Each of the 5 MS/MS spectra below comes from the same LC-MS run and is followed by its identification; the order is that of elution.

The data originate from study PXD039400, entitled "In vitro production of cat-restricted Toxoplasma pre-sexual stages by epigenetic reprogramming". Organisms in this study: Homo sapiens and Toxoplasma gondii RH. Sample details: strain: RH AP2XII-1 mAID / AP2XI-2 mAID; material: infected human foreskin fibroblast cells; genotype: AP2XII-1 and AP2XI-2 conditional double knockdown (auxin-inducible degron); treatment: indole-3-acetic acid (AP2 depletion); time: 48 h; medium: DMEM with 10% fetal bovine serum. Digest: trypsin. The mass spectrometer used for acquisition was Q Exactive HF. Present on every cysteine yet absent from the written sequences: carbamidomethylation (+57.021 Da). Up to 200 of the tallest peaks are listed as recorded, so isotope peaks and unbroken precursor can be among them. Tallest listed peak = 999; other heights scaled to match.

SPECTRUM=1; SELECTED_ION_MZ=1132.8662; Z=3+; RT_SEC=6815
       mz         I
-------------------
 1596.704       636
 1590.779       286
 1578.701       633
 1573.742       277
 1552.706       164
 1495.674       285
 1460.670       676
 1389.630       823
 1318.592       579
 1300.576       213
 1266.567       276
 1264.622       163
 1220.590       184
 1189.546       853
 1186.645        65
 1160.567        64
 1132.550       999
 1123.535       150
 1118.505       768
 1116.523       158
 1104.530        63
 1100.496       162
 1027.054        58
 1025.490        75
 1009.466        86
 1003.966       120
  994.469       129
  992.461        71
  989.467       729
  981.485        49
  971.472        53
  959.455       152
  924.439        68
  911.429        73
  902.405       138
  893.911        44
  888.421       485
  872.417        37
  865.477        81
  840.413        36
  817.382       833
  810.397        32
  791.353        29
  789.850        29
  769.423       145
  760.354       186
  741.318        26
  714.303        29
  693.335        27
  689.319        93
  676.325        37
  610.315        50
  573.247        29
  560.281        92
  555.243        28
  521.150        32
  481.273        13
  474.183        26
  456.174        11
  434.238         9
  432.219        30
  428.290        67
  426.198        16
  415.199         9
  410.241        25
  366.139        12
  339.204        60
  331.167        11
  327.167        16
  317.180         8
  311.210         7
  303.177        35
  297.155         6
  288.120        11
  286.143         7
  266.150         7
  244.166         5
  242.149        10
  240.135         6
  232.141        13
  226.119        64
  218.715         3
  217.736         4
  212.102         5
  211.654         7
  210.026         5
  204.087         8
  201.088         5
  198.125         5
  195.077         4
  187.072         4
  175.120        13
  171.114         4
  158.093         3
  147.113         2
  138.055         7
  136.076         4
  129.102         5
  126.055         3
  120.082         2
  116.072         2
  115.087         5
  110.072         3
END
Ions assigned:
175.120 y1
232.141 y2
303.177 y3
432.219 y4
560.281 y5
689.319 y6
760.354 y7
817.382 y8
888.421 y9
989.467 y10
1118.505 y11
1189.546 y12
1318.592 y13
1389.630 y14
1460.670 y15
1573.742 y16
187.072 b2
288.120 b3
474.183 b5
573.247 b6
872.417 b9
1009.466 b10
1266.567 b13
1495.674 b15
1596.704 b16
911.429 b18 2+
158.093 y1-NH3
415.199 y4-NH3
971.472 y10-H2O
1100.496 y11-H2O
1300.576 y13-H2O
456.174 b5-H2O
555.243 b6-H2O
741.318 b8-H2O
1578.701 b16-H2O
789.850 b16-H2O 2+
902.405 b18-H2O 2+
959.455 b19-NH3 2+
994.469 b20-H2O 2+
198.125 internal PQ-CO
201.088 internal AE
226.119 internal PQ
242.149 internal QL
327.167 internal QTP
339.204 internal PQL
410.241 internal PQLA
110.072 imm. H
Sequence: DATGEVGELHGAETQTPQLAAEAETAGAEQEAGR picked at isotope +2, probability 98%
Bonds covered: 25 of 33 | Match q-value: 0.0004

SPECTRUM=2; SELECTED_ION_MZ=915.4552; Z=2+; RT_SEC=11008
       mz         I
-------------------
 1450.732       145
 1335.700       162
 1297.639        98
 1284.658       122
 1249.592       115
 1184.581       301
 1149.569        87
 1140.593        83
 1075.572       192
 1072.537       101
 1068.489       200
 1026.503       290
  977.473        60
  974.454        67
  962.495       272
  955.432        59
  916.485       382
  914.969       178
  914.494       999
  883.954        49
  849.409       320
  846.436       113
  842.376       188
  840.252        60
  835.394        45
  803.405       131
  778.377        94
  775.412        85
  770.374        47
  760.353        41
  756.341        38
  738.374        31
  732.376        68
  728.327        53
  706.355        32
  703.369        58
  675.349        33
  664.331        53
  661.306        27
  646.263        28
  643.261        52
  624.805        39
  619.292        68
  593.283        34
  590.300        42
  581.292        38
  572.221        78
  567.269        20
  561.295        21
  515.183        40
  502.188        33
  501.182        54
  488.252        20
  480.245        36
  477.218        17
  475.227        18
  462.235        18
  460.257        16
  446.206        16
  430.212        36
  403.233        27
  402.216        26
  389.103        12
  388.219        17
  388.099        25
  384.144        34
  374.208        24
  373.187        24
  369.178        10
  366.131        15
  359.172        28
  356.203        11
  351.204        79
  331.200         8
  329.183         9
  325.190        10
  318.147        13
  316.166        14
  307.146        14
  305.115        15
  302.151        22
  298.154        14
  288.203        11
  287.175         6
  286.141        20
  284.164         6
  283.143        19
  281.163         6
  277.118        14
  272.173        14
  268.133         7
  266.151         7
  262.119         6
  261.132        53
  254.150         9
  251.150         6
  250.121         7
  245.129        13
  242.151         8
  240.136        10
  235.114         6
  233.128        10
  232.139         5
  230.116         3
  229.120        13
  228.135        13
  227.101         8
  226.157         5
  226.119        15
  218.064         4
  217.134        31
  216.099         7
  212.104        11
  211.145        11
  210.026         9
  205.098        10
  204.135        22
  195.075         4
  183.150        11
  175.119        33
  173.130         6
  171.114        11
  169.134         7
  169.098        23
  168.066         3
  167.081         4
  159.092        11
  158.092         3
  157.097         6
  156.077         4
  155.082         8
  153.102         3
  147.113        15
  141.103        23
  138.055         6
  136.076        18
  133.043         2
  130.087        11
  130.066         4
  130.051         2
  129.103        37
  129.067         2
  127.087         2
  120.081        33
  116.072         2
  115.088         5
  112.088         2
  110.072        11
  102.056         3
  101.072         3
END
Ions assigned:
147.113 y1
204.135 y2
351.204 y3
480.245 y4
581.292 y5
728.327 y6
842.376 y7
1026.503 y9
169.098 b2
316.166 b3
373.187 b4
430.212 b5
803.405 b8
129.103 y1-H2O
130.087 y1-NH3
462.235 y4-H2O
664.331 y6-CH4SO
778.377 y7-CH4SO
849.409 y8-CH4SO
962.495 y9-CH4SO
1075.572 y10-CH4SO
1335.700 y12-CH4SO
298.154 b3-H2O
141.103 a2
402.216 a5
775.412 a8
102.056 imm. E
120.081 imm. F
136.076 imm. Y
Sequence: APFGGPYLLANM[Oxidation]TEFGK picked at isotope +1, probability 99%
Bonds covered: 12 of 16 | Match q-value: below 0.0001

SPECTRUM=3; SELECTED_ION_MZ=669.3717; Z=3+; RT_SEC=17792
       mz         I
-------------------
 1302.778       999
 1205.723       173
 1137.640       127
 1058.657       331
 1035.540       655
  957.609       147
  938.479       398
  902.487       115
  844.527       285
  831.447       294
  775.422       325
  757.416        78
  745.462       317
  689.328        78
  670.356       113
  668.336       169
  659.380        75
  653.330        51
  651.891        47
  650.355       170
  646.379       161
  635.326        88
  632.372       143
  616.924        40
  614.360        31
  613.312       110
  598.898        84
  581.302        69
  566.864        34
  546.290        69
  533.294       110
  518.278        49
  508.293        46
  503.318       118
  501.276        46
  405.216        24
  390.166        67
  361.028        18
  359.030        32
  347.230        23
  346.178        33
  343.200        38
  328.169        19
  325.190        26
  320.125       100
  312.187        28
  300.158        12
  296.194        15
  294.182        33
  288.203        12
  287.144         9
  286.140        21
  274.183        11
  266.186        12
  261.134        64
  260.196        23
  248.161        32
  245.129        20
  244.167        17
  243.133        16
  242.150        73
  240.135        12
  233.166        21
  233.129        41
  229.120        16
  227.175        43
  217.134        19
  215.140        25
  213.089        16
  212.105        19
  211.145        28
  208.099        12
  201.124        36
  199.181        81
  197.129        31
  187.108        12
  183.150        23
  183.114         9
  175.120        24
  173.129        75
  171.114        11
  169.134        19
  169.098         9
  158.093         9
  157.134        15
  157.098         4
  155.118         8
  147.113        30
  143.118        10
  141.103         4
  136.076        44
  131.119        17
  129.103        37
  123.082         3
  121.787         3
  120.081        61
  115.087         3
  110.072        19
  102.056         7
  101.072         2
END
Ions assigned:
147.113 y1
248.161 y2
347.230 y3
533.294 y5
646.379 y6
775.422 y7
938.479 y8
1035.540 y9
518.278 y9 2+
227.175 b2
546.290 b5
659.380 b6
129.103 y1-H2O
757.416 y7-H2O
199.181 a2
286.140 internal GDL
300.158 internal ELG
320.125 internal FGD
390.166 internal PYE
102.056 imm. E
120.081 imm. F
136.076 imm. Y
287.144 internal GDL M+1
Sequence: LIFGDLPLTPYELGEVTK picked at isotope +1, probability 99%
Bonds covered: 11 of 17 | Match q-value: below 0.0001 | Protein's organism: Toxoplasma gondii

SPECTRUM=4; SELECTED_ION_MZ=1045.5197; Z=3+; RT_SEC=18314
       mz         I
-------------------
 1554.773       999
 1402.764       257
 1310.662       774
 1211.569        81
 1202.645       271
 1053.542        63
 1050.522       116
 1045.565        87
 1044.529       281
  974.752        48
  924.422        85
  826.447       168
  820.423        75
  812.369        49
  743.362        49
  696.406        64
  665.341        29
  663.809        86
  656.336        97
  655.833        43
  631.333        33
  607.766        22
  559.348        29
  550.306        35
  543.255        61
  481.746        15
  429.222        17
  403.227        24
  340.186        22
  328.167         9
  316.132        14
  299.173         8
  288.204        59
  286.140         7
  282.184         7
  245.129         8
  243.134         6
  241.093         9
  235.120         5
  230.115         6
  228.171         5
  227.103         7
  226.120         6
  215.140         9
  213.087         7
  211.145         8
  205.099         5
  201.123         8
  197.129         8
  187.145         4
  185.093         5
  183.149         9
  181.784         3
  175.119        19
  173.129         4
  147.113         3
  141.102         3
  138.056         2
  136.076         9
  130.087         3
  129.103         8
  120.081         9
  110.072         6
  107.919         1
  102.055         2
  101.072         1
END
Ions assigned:
147.113 y1
559.348 y5
696.406 y6
1202.645 y10
1402.764 y12
211.145 b2
282.184 b3
429.222 b4
543.255 b6
656.336 b7
663.809 b13 2+
129.103 y1-H2O
130.087 y1-NH3
340.186 y6-NH3 2+
183.149 a2
316.132 internal PAM[Oxidation]
102.055 imm. E
110.072 imm. H
136.076 imm. Y
Sequence: LPAM[Oxidation]GGIPHDTYGMTTASIETYIHGILEK picked at isotope +2, probability 85%
Bonds covered: 11 of 28 | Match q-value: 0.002

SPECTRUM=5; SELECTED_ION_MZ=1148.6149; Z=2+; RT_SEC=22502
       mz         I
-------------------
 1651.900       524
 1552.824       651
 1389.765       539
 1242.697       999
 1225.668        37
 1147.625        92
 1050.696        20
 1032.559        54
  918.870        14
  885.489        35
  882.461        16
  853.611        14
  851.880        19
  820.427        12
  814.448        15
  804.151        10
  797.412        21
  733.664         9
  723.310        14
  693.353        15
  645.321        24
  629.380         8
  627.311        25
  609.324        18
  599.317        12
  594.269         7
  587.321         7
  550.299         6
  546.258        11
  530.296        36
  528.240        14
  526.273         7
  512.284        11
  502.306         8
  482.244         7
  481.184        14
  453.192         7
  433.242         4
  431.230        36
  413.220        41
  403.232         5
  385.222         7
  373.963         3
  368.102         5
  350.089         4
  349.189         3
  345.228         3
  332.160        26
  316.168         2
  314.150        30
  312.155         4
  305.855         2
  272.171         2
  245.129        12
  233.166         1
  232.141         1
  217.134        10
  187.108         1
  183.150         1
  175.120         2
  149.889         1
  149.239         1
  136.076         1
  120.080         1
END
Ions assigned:
175.120 y1
232.141 y2
345.228 y3
587.321 y5
814.448 y7
885.489 y8
1032.559 y9
1242.697 y11
1389.765 y12
1552.824 y13
1651.900 y14
312.155 b3
546.258 b5
645.321 b6
1225.668 y11-NH3
528.240 b5-H2O
627.311 b6-H2O
187.108 a2
217.134 internal PF-CO
245.129 internal PF
314.150 internal PFS-H2O
332.160 internal PFS
431.230 internal VPFS
433.242 internal FSVV
530.296 internal PFSVV
120.080 imm. F
136.076 imm. Y
Sequence: DVPFSVVYFPLFANLNQLGR, probability 90%
Error: +4.4 ppm | Bonds covered: 13 of 19 | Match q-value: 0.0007 | Protein's organism: Homo sapiens